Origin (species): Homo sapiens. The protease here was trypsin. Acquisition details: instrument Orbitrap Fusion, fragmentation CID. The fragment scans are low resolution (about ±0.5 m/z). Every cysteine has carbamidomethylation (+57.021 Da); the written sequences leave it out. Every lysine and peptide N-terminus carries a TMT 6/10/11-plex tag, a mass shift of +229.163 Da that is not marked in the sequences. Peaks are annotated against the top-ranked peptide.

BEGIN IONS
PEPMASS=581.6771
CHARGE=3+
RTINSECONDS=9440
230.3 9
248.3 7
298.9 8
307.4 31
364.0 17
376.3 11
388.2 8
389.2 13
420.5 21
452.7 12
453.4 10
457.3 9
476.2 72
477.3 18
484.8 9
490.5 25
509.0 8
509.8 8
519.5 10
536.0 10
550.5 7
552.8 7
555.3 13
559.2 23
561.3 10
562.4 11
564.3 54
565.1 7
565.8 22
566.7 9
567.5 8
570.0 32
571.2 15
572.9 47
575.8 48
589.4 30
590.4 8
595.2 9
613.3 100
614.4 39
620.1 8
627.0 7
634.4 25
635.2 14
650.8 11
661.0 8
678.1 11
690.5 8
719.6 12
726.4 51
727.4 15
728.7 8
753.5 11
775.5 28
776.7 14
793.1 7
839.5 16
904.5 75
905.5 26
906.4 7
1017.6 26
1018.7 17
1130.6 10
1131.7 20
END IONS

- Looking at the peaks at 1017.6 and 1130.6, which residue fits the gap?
  Gap: 113.0 | Match: leucine or isoleucine (L/I) | Residue mass: 113.1

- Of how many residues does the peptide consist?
  A total of 12 residues.

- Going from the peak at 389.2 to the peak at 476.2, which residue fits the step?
  Peak-to-peak difference 87.0; matches serine (S), residue mass 87.0.

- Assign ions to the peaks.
  389.2: y3, 476.2: y4, 613.3: y5, 307.4: y5++, 726.4: y6, 364.0: y6++, 839.5: y7, 420.5: y7++, 484.8: y8++, 589.4: b3, 775.5: b4, 388.2: b4++, 904.5: b5, 1017.6: b6, 509.8: b6++, 1130.6: b7, 565.8: b7++, 634.4: b8++, 678.1: b9++, 719.6: b10-H2O++, 561.3: a3, 575.8: prec-H2O+++, 477.3: y4 isotope, 590.4: b3 isotope, 614.4: y5 isotope, 727.4: y6 isotope, 776.7: b4 isotope, 905.5: b5 isotope, 1018.7: b6 isotope

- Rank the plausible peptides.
  LFVWEILHSTIR - 0.99